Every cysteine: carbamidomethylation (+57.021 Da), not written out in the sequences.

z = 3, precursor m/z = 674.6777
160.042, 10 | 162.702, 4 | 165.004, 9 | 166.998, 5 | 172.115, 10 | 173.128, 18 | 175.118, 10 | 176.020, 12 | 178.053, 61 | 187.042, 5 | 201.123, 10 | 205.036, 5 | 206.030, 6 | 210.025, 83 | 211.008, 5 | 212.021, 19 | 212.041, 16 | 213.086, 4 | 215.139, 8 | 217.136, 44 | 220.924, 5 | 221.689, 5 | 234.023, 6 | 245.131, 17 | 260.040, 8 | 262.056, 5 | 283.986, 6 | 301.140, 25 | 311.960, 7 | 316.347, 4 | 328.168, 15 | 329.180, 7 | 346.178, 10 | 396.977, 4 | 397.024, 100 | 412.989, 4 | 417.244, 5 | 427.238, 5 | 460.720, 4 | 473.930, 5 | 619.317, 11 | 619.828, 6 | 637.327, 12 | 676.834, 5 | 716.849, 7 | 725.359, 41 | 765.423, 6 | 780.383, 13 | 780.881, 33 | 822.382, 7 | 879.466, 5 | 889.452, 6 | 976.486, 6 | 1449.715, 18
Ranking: {"MLTVQPDLMNNKGYLER": "secure, 99%"}
Modified residues: none | Monoisotopic mass: 2021.0074 Da | Mass error: +1.9 ppm | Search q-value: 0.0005 | Observed mass: 2021.011 Da | Order not fixed by the main ion series: M1-L2, V4-Q5, L8-N10, G13-Y14, L15-E16
Annotated peaks: y1 = 175.118 | y3 = 417.244 | y5 = 637.327 | y6 = 765.423 | y7 = 879.466 | y10++ = 619.317 | y11++ = 676.834 | y12 = 1449.715 | y12++ = 725.359 | y15++ = 889.452 | b2 = 245.131 | b3 = 346.178 | y8-NH3 = 976.486 | y12-NH3++ = 716.849 | y13-H2O++ = 780.383 | y13-NH3++ = 780.881 | b3-H2O = 328.168 | b4-H2O = 427.238 | a2 = 217.136 | int(TVQ) = 329.180

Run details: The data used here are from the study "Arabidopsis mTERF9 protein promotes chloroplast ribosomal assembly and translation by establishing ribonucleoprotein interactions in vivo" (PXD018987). Species sampled: Arabidopsis thaliana. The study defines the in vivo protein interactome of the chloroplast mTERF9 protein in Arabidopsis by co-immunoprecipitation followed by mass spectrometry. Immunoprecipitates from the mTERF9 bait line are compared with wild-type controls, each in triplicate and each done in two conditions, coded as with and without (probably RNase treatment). The protease here was trypsin. These spectra were measured on Q Exactive.